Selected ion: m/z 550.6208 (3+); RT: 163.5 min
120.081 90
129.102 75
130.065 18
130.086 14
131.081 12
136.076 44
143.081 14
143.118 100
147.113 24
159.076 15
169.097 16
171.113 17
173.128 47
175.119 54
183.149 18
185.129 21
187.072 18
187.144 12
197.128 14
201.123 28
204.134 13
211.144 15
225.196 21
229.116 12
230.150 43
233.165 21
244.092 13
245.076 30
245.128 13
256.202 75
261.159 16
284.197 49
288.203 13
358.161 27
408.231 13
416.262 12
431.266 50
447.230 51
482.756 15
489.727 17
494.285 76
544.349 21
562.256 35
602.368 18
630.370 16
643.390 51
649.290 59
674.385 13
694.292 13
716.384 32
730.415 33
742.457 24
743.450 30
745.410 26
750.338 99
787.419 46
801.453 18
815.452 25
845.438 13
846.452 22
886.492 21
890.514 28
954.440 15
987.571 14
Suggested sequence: [Carbamidomethyl]-IIFLGEAVTSDSANR
Posterior probability: 90%
Competing matches: nothing close
Mods: carbamidomethylation on the N-terminus; Chemical formula: C71H116N20O25; Theoretical neutral mass: 1648.8420 Da; Precursor error: -0.9 ppm; Cleavages seen: 11 of 14; Order not fixed by the main ion series: G5-E6, S12-N14
Peak assignments:
a1 143.118
y7 750.338
immonium F 120.081
a2 256.202
y6 649.290
y1 175.119
y4 447.230
b3 431.266
b2 284.197
y5 562.256
b6 730.415
b4 544.349
b7 801.453
b1 171.113

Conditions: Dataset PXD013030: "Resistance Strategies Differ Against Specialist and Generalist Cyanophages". Sample details: organism: Synechococcus; treatment: cyanophage infection. The proteins were cleaved with trypsin. Instrument and fragmentation method: Q Exactive, HCD.